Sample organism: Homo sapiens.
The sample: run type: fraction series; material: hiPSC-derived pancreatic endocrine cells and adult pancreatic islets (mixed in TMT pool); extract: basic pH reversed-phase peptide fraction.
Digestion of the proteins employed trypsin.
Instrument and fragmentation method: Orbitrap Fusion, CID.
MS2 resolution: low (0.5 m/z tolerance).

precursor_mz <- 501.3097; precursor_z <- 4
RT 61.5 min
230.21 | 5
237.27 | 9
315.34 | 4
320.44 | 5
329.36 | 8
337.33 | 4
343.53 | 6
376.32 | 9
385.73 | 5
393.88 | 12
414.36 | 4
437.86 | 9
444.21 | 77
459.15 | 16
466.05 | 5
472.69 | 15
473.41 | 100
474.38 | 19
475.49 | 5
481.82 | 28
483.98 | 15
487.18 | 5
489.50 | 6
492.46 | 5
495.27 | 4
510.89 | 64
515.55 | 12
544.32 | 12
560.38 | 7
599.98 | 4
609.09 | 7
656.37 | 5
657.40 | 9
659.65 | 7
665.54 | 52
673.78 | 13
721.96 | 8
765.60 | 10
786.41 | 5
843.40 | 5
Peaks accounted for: 376.32 (y(1)) | 473.41 (y(2)) | 237.27 (y(2)^2) | 560.38 (y(3)) | 337.33 (y(4)^2) | 609.09 (y(7)^2) | 673.78 (y(8)^2) | 329.36 (b(1)) | 544.32 (b(3)) | 657.40 (b(4)) | 786.41 (b(5)) | 393.88 (b(5)^2) | 843.40 (b(6)) | 665.54 (b(8)^2) | 721.96 (b(9)^2) | 765.60 (b(10)^2) | 599.98 (y(7)-H2O^2) | 474.38 (y(2)+i)
Putative peptide: (+229.16)-VQSLEGEK(+229.16)LSPK(+229.16) 0.99
Mods: a TMT 6/10/11-plex tag on the N-terminus, a TMT 6/10/11-plex tag on K8 and a TMT 6/10/11-plex tag on K12
Chemical formula: C81[13C]12H159N18[15N]3O26
Monoisotopic mass: 2001.2079 Da
Error: +0.9 ppm
Share of listed intensity explained: 49%
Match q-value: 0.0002
Protein: Microtubule-associated protein 1B (MAP1B, P46821)
Organism: Homo sapiens
Neutral mass: 2001.210 Da